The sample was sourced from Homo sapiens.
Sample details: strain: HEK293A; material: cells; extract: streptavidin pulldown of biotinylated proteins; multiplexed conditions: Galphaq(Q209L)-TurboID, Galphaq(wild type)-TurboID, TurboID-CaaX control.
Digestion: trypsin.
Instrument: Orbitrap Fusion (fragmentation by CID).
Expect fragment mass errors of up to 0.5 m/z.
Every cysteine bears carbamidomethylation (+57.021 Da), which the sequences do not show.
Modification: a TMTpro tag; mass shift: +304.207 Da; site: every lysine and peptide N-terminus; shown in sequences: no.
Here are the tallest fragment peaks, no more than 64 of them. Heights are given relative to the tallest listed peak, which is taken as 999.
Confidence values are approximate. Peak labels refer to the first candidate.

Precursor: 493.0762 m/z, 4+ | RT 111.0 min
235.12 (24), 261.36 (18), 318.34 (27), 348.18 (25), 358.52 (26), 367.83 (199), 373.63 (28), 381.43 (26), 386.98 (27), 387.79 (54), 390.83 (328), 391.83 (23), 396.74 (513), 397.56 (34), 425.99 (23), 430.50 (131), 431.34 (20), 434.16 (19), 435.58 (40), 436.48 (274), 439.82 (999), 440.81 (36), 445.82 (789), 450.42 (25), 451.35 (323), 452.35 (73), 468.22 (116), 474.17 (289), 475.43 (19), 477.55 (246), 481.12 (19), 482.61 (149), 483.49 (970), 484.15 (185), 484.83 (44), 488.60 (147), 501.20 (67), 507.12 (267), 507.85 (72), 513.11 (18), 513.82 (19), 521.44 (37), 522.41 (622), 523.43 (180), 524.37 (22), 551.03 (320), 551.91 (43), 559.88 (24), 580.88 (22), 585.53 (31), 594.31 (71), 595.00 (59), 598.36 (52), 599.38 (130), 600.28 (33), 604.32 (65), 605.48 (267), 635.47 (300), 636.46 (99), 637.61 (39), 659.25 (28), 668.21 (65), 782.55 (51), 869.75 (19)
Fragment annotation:
451.35: y(1) +K
522.41: y(2) +A
635.47: y(3) +L
782.55: y(4) +F
482.61: b(3)^2 +KLL
551.03: b(4)^2 +H
367.83: b(4)^3
396.74: b(5)^3 +S
445.82: b(6)^3 +F
483.49: b(7)^3 +L
507.12: b(8)^3 +A
488.60: prec-H2O^4
452.35: y(1) M+1
523.43: y(2) M+1
636.46: y(3) M+1
Suggested sequence: KLLHSFLAK
P(correct): 98%
Elemental formula: C75[13C]21H160N16[15N]6O20; Explained intensity: 54%; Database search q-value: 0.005; From protein: Acyl-coenzyme A thioesterase 9, mitochondrial (ACOT9, Q9Y305); Protein positions: 65-73; Order taken from the database: K1-L3